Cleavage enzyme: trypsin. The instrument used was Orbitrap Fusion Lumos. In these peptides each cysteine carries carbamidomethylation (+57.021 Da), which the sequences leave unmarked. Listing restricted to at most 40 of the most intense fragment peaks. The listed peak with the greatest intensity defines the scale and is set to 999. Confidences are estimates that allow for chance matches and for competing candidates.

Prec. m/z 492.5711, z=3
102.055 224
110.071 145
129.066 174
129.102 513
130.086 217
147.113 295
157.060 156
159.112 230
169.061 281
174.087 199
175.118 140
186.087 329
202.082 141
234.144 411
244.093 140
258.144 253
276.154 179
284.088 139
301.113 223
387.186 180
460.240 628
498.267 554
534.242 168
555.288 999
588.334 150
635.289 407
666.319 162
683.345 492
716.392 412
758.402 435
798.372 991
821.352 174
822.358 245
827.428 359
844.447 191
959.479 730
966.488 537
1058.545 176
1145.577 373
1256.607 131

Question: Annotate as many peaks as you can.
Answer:
y1	147.113
y2	234.144
y4	460.240
y5	588.334
y7	716.392
y8	844.447
y9	959.479
y10	1058.545
y11	1145.577
b2	202.082
y1-H2O	129.102
y1-NH3	130.086
y8-NH3	827.428
y12-H2O	1256.607
a2	174.087
int(DQG)	301.113
imm E	102.055

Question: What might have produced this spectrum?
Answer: NSESVDQGAKPESK - confident

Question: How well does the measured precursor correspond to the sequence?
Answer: The m/z should be 492.5706 in theory, so the error is +1.0 ppm.

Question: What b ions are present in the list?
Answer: b2.

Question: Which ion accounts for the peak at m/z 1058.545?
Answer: m/z: 1058.545 | Ion: y10 | Description: the last 10 residues (VDQGAKPESK), charge 1+